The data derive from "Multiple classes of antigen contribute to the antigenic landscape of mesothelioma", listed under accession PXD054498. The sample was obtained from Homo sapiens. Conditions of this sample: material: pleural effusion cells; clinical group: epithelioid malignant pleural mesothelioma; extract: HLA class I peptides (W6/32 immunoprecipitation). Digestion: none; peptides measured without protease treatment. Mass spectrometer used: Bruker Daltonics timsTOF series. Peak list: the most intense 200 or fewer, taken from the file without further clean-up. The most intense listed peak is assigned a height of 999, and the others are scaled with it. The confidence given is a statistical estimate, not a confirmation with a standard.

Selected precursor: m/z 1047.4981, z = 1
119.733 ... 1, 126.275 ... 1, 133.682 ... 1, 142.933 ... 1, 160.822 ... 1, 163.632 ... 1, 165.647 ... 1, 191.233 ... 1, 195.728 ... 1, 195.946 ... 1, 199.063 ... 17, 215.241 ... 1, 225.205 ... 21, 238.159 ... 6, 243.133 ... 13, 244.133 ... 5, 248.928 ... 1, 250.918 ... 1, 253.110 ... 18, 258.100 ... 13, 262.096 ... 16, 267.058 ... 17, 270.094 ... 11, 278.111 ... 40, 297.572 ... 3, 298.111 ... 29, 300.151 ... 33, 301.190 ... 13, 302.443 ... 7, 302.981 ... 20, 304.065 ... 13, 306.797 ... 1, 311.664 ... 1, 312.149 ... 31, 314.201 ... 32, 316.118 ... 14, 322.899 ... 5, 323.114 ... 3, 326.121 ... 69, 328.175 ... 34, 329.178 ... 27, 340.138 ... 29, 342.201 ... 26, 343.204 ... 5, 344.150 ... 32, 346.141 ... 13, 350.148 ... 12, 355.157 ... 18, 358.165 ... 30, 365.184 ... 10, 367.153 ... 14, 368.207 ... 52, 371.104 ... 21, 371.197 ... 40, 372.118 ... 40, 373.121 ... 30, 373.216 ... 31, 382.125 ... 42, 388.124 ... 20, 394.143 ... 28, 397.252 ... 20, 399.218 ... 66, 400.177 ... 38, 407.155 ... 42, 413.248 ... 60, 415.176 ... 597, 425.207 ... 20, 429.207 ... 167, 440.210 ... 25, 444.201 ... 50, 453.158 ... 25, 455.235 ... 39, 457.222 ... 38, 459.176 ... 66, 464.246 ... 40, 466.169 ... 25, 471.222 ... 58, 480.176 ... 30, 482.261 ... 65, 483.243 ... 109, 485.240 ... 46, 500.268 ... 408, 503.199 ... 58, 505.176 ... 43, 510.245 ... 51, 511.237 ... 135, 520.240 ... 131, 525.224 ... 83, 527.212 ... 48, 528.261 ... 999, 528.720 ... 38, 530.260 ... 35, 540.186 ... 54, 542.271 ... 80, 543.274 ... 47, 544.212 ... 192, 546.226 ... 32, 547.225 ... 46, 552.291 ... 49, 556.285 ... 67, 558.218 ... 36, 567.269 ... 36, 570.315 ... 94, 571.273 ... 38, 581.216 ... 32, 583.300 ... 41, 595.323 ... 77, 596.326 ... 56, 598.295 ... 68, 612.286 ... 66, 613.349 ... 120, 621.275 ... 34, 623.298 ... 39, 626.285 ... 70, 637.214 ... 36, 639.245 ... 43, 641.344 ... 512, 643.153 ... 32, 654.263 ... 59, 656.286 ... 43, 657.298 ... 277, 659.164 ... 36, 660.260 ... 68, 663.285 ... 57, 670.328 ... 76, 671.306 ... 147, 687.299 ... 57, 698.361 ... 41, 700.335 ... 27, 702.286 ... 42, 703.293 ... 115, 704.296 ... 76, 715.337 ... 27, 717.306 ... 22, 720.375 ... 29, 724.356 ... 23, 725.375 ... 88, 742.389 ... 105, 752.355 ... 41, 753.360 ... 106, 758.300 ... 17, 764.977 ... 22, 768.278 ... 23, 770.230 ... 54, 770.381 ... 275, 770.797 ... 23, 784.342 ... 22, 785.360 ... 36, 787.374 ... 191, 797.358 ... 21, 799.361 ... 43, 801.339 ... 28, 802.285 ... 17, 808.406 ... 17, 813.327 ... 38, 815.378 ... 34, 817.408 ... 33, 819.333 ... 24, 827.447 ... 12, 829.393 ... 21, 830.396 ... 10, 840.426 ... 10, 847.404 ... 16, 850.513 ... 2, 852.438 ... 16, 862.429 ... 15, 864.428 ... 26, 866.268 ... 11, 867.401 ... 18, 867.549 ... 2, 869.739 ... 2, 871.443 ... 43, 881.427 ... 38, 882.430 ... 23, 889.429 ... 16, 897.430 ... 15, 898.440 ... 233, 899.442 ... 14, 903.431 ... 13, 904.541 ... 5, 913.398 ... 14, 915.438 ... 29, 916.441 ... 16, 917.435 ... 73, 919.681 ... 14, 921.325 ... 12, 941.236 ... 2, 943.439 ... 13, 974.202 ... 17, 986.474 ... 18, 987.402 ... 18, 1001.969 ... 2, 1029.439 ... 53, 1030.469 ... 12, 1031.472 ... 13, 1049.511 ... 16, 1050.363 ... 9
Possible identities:
- AEVDIIEQM, 99%
PTMs: none
Elemental formula: C44H74N10O17S
Monoisotopic mass: 1046.4954 Da
Mass error: -4.4 ppm
Share of listed intensity explained: 37%
Order not fixed by the main ion series: A1-E2
Annotation: 278.11 = y2, 300.15 = b3, 342.20 = int DII, 343.20 = int DII isotope, 407.16 = y3, 415.18 = b4, 457.22 = int EVDI, 500.27 = a5, 510.25 = b5-H2O, 520.24 = y4, 528.26 = b5, 613.35 = a6, 641.34 = b6, 742.39 = a7, 770.38 = b7, 829.39 = y7-H2O, 830.40 = y7-H2O isotope, 847.40 = y7, 881.43 = b8-NH3, 882.43 = b8-NH3 isotope, 898.44 = b8, 899.44 = b8 isotope, 1030.47 = p-NH3, 1031.47 = p-NH3 isotope